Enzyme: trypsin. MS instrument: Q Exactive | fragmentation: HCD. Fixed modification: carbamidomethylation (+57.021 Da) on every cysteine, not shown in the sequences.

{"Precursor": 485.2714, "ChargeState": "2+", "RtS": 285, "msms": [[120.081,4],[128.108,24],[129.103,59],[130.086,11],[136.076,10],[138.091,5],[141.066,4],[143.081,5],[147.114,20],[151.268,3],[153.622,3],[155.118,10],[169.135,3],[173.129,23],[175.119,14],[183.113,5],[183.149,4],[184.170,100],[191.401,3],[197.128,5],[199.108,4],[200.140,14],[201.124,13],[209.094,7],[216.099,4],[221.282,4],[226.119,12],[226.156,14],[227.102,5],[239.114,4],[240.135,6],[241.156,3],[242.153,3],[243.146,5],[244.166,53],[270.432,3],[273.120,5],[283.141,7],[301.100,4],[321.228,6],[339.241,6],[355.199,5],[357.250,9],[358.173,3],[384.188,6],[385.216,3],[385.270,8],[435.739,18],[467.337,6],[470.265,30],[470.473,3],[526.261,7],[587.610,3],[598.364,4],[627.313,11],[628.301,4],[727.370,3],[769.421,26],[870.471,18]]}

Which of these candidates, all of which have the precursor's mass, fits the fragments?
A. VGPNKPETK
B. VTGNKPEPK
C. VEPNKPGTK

Best fit: B

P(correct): 99%
Peak assignments: y1-H2O 129.10; y1-NH3 130.09; y1 147.11; a2 173.13; b2-H2O 183.11; b2 201.12; y2-H2O 226.16; b3-H2O 240.14; y2 244.17; internal-TGN 273.12; y3-H2O 355.20; y7++ 385.22; y8++ 435.74; y4 470.27; y5 598.36; y7 769.42; y8 870.47